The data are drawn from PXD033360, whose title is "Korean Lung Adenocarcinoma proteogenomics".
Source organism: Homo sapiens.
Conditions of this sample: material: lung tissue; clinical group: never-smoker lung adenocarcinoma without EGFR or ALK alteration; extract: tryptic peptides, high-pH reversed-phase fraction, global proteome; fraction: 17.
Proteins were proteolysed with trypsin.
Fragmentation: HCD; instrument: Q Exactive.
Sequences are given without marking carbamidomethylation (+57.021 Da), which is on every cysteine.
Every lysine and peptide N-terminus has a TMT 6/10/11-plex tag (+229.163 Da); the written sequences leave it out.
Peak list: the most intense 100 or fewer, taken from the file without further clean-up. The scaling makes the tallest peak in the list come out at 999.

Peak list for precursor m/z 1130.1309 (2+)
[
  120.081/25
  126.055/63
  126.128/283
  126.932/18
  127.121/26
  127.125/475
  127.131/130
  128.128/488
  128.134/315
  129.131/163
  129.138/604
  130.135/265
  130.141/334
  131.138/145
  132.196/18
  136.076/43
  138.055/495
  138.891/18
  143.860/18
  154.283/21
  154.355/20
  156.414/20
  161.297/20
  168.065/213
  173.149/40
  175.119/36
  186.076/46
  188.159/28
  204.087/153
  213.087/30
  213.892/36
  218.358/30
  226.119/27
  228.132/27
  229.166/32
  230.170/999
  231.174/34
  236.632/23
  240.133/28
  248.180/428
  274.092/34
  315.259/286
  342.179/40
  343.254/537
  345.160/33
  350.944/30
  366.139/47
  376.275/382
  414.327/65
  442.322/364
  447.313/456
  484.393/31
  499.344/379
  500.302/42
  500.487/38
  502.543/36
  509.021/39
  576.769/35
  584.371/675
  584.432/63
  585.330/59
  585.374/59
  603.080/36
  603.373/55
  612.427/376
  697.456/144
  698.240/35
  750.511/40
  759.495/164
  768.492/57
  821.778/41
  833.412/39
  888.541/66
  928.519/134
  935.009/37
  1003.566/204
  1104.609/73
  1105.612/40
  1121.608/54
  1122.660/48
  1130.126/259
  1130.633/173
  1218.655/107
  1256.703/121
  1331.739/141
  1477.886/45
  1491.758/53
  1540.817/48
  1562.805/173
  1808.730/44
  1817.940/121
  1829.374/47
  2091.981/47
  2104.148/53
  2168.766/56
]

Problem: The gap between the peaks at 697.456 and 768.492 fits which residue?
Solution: The difference is 71.036, which corresponds to alanine (A), residue mass 71.037.

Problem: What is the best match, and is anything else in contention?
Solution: LVGLFEDTNLCAIHAK - 0.99

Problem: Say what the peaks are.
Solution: 230.170 cleaved tag, 584.371 y3, 129.138 reporter ion, 343.254 b1, 128.128 reporter ion, 127.125 reporter ion, 447.313 y2, 376.275 y1, 499.344 b3, 612.427 b4, 442.322 b2, 130.141 reporter ion, 128.134 reporter ion, 315.259 a1, 126.128 reporter ion, 130.135 reporter ion, 1130.126 parent 2+, 1003.566 b7, 1130.633 parent 2+ isotope, 1562.805 b12, 759.495 b5, 129.131 reporter ion, 131.138 reporter ion, 697.456 y4, 1331.739 b10, 928.519 y6, 127.131 reporter ion, 1256.703 y9, 1817.940 y14, 1218.655 b9, 1104.609 b8, 888.541 b6, 414.327 a2, 584.432 a4, 585.374 y3 isotope, 768.492 y5, 1121.608 parent-NH3 2+, 1491.758 b11, 1105.612 b8 isotope, 231.174 cleaved tag isotope, 345.160 int LCA, 228.132 int NL, 127.121 reporter ion, 120.081 immonium F

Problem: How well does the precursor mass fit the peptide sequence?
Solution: With a calculated m/z of 1130.1322, the error comes to -1.2 ppm.

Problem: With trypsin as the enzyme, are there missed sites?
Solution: Zero.

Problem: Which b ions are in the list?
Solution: b1, b2, b3, b4, b5, b6, b7, b8, b9, b10, b11 and b12.

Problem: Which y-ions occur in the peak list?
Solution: y1, y2, y3, y4, y5, y6, y9 and y14.